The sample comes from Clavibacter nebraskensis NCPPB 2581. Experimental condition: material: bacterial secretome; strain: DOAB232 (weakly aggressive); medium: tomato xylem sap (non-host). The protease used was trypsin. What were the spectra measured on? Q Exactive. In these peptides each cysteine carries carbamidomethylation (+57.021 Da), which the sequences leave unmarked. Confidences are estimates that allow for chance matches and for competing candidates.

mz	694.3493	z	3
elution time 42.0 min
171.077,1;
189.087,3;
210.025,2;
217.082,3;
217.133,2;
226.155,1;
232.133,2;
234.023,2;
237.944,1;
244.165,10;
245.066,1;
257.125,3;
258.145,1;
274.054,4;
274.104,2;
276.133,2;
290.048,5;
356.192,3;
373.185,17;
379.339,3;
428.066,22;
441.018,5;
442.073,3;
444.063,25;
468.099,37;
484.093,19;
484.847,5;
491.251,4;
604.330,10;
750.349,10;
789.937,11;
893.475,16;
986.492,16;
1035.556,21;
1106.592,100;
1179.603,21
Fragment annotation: 244.165 -> y(2) +PK, 893.475 -> y(9), 1035.556 -> y(11) +AA, 1106.592 -> y(12) +A, 217.082 -> b(2) +SE, 274.104 -> b(3) +G, 226.155 -> y(2)-18, 189.087 -> a(2), 257.125 -> int(AAGG), 373.185 -> int(PFQ)
Proposed sequence: SEGTEPFQVAAAGGHADVLPK
Estimated confidence: highly likely
PTMs: none
Elemental formula: C91H141N25O31
Calculated monoisotopic mass: 2080.0225 Da
Precursor error: +1.7 ppm
Explained intensity: 45%
Cleavages seen: 6 of 20
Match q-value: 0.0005
Source protein: Small ribosomal subunit protein uS4 (rpsD, A0AAI8ZIR8)
Location: 148-168
Precursor neutral mass: 2080.026 Da